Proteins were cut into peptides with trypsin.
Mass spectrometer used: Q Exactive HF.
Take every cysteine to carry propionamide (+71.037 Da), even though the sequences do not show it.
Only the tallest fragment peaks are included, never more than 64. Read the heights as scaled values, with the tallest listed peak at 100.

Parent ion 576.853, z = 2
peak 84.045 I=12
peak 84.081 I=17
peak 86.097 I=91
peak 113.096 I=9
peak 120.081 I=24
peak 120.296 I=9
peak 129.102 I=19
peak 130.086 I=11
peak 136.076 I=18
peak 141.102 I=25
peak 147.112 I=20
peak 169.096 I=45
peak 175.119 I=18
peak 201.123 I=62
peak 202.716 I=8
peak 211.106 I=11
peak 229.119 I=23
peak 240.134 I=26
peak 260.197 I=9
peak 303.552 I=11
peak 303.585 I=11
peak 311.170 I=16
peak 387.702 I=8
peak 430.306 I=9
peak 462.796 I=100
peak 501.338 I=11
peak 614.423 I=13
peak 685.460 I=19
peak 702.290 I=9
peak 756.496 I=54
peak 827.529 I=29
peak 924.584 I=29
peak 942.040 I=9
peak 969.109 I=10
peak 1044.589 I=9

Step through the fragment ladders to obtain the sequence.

Precursor neutral mass is 1151.691 Da (m/z 576.853, charge state 2+).

y ions read from the C-terminal end; the starting point is water plus a proton (19.018):
y1 147.112: +128.094 = K
y2 260.197: +113.085 = L/I
y4 430.306: +170.109 = a gap that may be A + V, or G + L/I (this step gives no order)
y5 501.338: +71.032 = A
y6 614.423: +113.085 = L/I
y7 685.460: +71.037 = A
y8 756.496: +71.036 = A
y9 827.529: +71.033 = A
y10 924.584: +97.055 = P
Delta (MH+ - last y): 228.11 = a gap that may be D + L/I, or E + V (this step gives no order)

Together the steps give <gap 228.11>PAAALA<gap 170.109>LK, with each open stretch written as its mass. Mass does not tell L from I, so L stands for either.

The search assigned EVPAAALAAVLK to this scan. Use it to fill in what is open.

228.11: EV, 228.111 by calculation
170.109: AV, 170.106 by calculation
Whole peptide: calculated 1151.691 Da, measured 1151.691.

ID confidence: 0.99
Fragment matches: 147.112 y1, 260.197 y2, 430.306 y4, 501.338 y5, 614.423 y6, 685.460 y7, 756.496 y8, 827.529 y9, 924.584 y10, 462.796 y10 2+, 229.119 b2, 129.102 y1-H2O, 130.086 y1-NH3, 211.106 b2-H2O, 201.123 a2, 141.102 int PA-CO, 169.096 int PA, 240.134 int PAA, 311.170 int PAAA, 84.045 immonium E-H2O, 84.081 immonium K-NH3, 86.097 immonium L/I